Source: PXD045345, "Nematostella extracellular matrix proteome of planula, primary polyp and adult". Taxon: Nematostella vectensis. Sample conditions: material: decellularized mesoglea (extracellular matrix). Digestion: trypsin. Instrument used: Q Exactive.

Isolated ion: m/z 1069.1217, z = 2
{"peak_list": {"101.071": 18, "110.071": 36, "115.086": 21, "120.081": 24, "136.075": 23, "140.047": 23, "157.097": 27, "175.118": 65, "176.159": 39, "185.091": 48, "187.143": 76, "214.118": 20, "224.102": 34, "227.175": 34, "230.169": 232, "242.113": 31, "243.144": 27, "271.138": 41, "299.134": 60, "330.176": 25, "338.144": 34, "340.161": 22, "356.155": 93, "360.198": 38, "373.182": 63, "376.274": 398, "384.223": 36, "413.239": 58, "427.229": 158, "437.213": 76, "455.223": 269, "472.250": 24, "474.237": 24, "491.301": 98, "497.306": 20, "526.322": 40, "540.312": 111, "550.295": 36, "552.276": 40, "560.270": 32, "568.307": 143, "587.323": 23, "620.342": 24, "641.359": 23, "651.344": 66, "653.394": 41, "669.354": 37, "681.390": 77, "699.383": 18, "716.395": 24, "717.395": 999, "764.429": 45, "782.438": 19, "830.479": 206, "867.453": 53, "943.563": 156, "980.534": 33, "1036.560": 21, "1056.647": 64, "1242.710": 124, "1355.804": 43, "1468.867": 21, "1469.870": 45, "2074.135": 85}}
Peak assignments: [(376.27, "y1"), (491.30, "y2"), (620.34, "y3"), (717.40, "y4"), (830.48, "y5"), (943.56, "y6"), (1056.65, "y7"), (1242.71, "y9"), (1355.80, "y10"), (1468.87, "y11"), (669.35, "b8"), (782.44, "b9"), (699.38, "y4-H2O"), (552.28, "b7-H2O"), (651.34, "b8-H2O"), (764.43, "b9-H2O"), (187.14, "a2"), (641.36, "a8"), (157.10, "int(GV)"), (185.09, "int(PS)"), (214.12, "int(GGV)"), (224.10, "int(PSG-H2O)"), (227.18, "int(LL)"), (242.11, "int(PSG)"), (271.14, "int(GGGV)"), (299.13, "int(PSGG)"), (356.16, "int(PSGGG)"), (413.24, "int(LLGE)"), (455.22, "int(PSGGGV)"), (230.17, "whole tag")]
Possible sequences: {"TLPSGGGVLLGEILLPEDK(tmt)": "confident, 99%"}
PTMs: a TMT 6/10/11-plex tag on K19 | Elemental formula: C94[13C]4H166N21[15N]O30 | Theoretical neutral mass: 2136.2245 Da | Explained intensity: 69% | Bonds covered: 10 of 18 | Source protein: Acetylserotonin O-methyltransferase (NEMVEDRAFT_v1g179511, A7RLU9) | Species: Nematostella vectensis | Precursor neutral mass: 2136.229 Da